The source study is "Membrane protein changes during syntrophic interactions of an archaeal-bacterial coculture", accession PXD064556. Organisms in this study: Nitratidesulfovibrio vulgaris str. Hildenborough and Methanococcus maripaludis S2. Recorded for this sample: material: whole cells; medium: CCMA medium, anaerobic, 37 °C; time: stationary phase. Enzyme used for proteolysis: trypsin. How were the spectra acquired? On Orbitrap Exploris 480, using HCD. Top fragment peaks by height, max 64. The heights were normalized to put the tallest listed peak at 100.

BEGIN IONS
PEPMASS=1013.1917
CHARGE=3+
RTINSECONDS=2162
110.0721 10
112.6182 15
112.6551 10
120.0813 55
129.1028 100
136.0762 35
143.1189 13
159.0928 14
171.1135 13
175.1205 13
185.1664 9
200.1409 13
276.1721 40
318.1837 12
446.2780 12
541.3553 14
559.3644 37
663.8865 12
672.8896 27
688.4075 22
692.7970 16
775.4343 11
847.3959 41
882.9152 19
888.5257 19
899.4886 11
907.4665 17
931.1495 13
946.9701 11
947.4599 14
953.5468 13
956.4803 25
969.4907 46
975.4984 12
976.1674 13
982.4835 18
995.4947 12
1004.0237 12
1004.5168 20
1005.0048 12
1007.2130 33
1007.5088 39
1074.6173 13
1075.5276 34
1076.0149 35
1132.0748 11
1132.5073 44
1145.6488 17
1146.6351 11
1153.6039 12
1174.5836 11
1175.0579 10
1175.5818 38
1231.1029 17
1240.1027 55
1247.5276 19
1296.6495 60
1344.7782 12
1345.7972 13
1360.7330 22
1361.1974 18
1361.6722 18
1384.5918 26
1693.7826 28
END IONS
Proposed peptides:
  GLFKLESLWAKAPVLHDGRGEAAGGDDDL (prob. 99%)
Formula: C135H209N37O43
Precursor error: +7.5 ppm
Explained intensity: 61%
Bonds covered: 14 of 28
Taxon: Nitratidesulfovibrio vulgaris
Observed mass: 3036.553 Da
Residues the ladder does not order: G1-L2, P13-L15, G18-L29
Peak identities: 1132.5073 y12; 1247.5276 y13; 1384.5918 y14; 692.7970 y14^2+; 1693.7826 y17; 847.3959 y17^2+; 882.9152 y18^2+; 946.9701 y19^2+; 982.4835 y20^2+; 1075.5276 y21^2+; 1132.0748 y22^2+; 1175.5818 y23^2+; 1240.1027 y24^2+; 1296.6495 y25^2+; 907.4665 y26^3+; 171.1135 b2; 318.1837 b3; 446.2780 b4; 559.3644 b5; 688.4075 b6; 775.4343 b7; 888.5257 b8; 1074.6173 b9; 1145.6488 b10; 1344.7782 b12; 672.8896 b12^2+; 953.5468 b17^2+; 1231.1029 y24-18^2+; 541.3553 b5-18; 663.8865 b12-18^2+; 143.1189 a2; 1007.5088 p-17^3+; 200.1409 int AK; 276.1721 int FK; 110.0721 immonium H; 120.0813 immonium F; 159.0928 immonium W